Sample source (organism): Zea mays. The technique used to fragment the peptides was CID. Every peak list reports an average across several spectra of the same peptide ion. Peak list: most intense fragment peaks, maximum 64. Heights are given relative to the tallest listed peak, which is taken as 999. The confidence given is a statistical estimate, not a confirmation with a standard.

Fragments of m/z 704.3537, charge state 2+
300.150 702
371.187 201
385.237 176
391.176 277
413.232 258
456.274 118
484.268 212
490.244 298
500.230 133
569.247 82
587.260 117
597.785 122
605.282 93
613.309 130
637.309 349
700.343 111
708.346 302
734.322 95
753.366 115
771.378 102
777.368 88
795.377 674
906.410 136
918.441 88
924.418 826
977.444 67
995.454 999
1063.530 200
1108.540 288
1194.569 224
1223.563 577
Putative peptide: AIDLAESAFVDKE - high
Formula: C62H98N14O23
Matched intensity: 84%
Cleavages seen: 9 of 12
Order not fixed by the main ion series: A1-I2, D11-E13
Explained peaks: 995.454 = y9; 924.418 = y8; 300.150 = b3; 795.377 = y7; 1223.563 = y11; 637.309 = y5; 708.346 = y6; 490.244 = y4; 1108.540 = y10; 391.176 = y3; 413.232 = b4; 484.268 = b5; 385.237 = a4; 906.410 = y8-H2O; 613.309 = b6; 456.274 = a5; 753.366 = b8-H2O; 700.343 = b7; 771.378 = b8; 918.441 = b9; 777.368 = y7-H2O; 977.444 = y9-H2O